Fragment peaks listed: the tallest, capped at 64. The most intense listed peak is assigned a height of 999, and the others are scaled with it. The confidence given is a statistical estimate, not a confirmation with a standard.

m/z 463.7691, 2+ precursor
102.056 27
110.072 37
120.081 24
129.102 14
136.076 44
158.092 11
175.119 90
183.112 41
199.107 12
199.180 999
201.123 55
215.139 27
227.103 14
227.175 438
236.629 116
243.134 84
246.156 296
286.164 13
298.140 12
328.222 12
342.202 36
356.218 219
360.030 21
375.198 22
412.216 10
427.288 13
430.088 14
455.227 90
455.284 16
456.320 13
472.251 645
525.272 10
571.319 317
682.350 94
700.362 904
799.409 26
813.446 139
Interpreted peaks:
175.12,y(1)+ +R
246.16,y(2)+ +A
375.20,y(3)+ +E
472.25,y(4)+ +P
236.63,y(4)++
571.32,y(5)+ +V
286.16,y(5)++
700.36,y(6)+ +E
813.45,y(7)+ +L
227.18,b(2)+ +LL
356.22,b(3)+ +E
455.28,b(4)+ +V
158.09,y(1)-NH3+
455.23,y(4)-NH3+
682.35,y(6)-H2O+
199.18,a(2)+
328.22,a(3)+
427.29,a(4)+
199.11,internal PE-CO
215.14,internal LE-CO
227.10,internal PE
243.13,internal LE
298.14,internal PEA
342.20,internal LEV
102.06,imm E
Proposed peptides:
  LLEVPEAR - very strong, 99%
Modifications: none; Precursor mass error: +0.4 ppm; Explained intensity: 94%; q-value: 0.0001; Measured neutral mass: 925.524 Da; Order not shown by the fragments: none

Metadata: Sample source (organism): Macaca mulatta. Experimental condition: material: cerebrospinal fluid. Cleavage enzyme: trypsin. Fragment spectra were generated by HCD and measured on Q Exactive.